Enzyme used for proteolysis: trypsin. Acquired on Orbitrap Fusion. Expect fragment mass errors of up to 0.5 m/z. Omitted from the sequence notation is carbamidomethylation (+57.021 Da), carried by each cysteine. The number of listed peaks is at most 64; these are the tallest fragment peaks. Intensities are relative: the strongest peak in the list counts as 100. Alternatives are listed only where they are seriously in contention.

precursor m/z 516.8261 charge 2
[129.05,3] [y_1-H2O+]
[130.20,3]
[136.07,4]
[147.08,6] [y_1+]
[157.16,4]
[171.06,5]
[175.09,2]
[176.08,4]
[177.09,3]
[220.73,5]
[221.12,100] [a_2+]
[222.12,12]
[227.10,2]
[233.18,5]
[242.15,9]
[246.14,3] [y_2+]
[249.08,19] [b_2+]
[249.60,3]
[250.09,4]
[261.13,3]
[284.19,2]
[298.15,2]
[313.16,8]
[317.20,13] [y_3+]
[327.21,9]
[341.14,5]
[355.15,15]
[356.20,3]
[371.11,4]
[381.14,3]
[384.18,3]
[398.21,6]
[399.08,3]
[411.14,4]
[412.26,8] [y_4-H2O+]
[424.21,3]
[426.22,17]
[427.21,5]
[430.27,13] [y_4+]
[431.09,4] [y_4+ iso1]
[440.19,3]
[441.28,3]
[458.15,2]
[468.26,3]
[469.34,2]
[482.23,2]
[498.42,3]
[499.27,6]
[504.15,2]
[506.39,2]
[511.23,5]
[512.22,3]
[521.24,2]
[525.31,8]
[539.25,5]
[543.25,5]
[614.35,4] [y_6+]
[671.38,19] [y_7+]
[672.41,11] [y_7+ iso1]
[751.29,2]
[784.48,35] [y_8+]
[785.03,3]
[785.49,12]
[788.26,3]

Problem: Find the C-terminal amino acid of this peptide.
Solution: The residue is lysine (K).

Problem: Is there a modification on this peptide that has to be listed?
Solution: Modifications to report: none.

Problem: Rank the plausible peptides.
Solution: TFLGAIIAVK (firm)

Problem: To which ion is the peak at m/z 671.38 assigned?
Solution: Peak m/z 671.38 -> y_7+: the last 7 residues (GAIIAVK), charge 1+.

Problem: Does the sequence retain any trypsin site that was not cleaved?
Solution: No missed cleavages.

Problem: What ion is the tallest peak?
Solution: The ion observed at m/z 221.12 is a_2+. It represents the first 2 residues (TF), charge 1+, minus CO.

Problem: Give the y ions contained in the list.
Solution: y1, y2, y3, y4, y6, y7 and y8.